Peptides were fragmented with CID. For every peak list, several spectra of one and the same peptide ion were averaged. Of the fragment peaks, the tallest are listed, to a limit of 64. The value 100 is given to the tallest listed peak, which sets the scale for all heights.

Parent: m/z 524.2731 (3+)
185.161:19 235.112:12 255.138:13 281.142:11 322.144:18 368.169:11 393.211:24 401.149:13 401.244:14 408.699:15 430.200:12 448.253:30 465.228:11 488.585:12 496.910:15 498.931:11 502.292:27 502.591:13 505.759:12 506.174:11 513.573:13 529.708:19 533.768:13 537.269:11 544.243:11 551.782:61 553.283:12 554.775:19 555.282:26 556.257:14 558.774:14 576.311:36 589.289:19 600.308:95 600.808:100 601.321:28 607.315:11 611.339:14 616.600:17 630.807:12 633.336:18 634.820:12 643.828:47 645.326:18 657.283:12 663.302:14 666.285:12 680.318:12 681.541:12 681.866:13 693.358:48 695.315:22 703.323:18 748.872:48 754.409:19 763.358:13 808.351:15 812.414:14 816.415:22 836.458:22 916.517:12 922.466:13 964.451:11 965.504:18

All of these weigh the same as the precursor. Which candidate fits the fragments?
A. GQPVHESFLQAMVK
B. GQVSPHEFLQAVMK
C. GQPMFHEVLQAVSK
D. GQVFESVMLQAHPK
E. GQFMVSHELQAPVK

The answer is B. b and y ions with a match: 6 for A, 9 for B, 1 for C, 3 for D and 2 for E.

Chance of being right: 99%
Assignments:
mz,ion
448.253,y(4)
576.311,y(5)
836.458,y(7)
965.504,y(8)
551.782,y(9) 2+
600.308,y(10) 2+
643.828,y(11) 2+
693.358,y(12) 2+
368.169,b(7) 2+
634.820,y(11)-H2O 2+
748.872,y(13)-NH3 2+
322.144,internal-SPH
430.200,internal-QAVM
600.808,y(10) 2+ isotope